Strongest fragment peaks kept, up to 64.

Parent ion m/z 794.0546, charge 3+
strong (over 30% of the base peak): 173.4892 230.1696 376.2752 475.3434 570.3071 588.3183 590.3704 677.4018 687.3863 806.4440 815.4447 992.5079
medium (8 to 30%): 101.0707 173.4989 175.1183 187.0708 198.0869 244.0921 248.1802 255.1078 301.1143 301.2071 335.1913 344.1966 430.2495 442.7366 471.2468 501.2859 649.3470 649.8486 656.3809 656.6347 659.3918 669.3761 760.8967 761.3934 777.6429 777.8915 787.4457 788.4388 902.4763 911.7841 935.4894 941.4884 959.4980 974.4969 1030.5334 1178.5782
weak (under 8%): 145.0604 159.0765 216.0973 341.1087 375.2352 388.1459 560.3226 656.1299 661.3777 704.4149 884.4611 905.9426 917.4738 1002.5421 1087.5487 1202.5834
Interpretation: [TMT6plex]-AEASVQSGAGDGEGEESDVK[TMT6plex]
Chance of being right: 99%
Next best: none in contention
Modified residues: a TMT 6/10/11-plex tag on the N-terminus and a TMT 6/10/11-plex tag on K20 | Chemical formula: C91[13C]8H160N24[15N]2O41 | Calculated mass: 2379.1443 Da | Bonds covered: 18 of 19 | Order taken from the database: G12-E13
Peak identities:
mz,ion
101.0707,immonium Q
145.0604,internal-SG
159.0765,internal-AS
187.0708,internal-GE
198.0869,internal-QS-18
216.0973,internal-QS
230.1696,cleaved tag
244.0921,internal-AGD
301.1143,internal-GAGD
301.2071,b1
376.2752,y1
430.2495,b2
475.3434,y2
501.2859,b3
560.3226,a4
570.3071,b4-18
588.3183,b4
590.3704,y3
659.3918,y4-18
669.3761,b5-18
677.4018,y4
687.3863,b5
787.4457,a6
788.4388,y5-18
806.4440,y5
815.4447,b6
884.4611,b7-18
902.4763,b7
917.4738,y6-18
935.4894,y6
941.4884,b8-18
959.4980,b8
974.4969,y7-18
992.5079,y7
1002.5421,a9
1030.5334,b9
1087.5487,b10
1178.5782,y9
1202.5834,b11

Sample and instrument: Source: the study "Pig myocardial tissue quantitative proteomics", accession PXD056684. Organism(s): Sus scrofa domesticus. The peptides result from digestion with trypsin. Instrument: Orbitrap Fusion, HCD.